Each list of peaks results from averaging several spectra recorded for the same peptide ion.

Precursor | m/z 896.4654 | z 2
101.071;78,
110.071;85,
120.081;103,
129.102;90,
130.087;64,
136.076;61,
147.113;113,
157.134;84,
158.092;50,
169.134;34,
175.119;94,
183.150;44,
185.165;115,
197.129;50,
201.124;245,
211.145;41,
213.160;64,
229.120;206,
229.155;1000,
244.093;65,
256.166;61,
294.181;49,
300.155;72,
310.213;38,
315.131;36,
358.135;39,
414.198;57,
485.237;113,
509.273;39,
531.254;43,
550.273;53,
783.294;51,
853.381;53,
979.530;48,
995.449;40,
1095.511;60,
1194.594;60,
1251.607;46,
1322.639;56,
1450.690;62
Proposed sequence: DLANALDTSHGVGAQLPL [0.99]
Chemical formula: C77H126N22O27
Calculated mass: 1790.9163 Da
Bonds covered: 10 of 17
Protein: 2-hydroxy-3-oxopropionate reductase (garR, P0ABQ2)
Species: Escherichia coli
Order not fixed by the main ion series: D1-L2, L6-G11, P17-L18
Fragment matches:
  229.155 y2
  201.124 a2
  229.120 b2
  485.237 b5
  110.071 immonium H
  101.071 immonium Q
  300.155 b3
  1450.690 b15
  1194.594 b12
  1095.511 b11
  414.198 b4
  1322.639 b14
  1251.607 b13
  211.145 y2-H2O

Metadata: The material is from Escherichia coli. The experiment used HCD for fragmentation.